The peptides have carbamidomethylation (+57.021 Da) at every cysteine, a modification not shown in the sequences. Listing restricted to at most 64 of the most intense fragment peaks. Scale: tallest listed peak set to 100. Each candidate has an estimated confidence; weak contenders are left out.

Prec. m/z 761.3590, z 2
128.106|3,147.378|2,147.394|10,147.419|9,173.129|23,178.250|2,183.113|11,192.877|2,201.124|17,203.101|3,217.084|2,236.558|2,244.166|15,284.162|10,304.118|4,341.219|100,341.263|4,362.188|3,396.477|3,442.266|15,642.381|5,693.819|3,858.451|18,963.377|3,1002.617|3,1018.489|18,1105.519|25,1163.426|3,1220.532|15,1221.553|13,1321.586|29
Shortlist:
1. VTTDSCSESITPPK, probability 99%
Mods: only the fixed ones; Matched intensity: 82%; Bond coverage: 9 of 13; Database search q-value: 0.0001; Species: Trichoplusia ni; Neutral mass: 1520.703 Da; Order not shown by the fragments: V1-T2, S7-E8, S9-I10, P13-K14
Matched peaks:
244.17  y2
341.22  y3
442.27  y4
642.38  y6
858.45  y8
1018.49  y9
1105.52  y10
1220.53  y11
1321.59  y12
201.12  b2
183.11  b2-H2O
284.16  b3-H2O
173.13  a2
203.10  internal TT
217.08  internal TD

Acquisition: The study's record names Spodoptera frugiperda and Trichoplusia ni. Recorded for this sample: strain: High Five; material: cells; extract: tryptic peptides, high pH reversed-phase prefractionated; method: MaxQuant Andromeda peak list, HCD FTMS. The enzyme used for digestion was trypsin. Processing: isotope clusters collapsed and converted to charge 1; other peaks left as measured.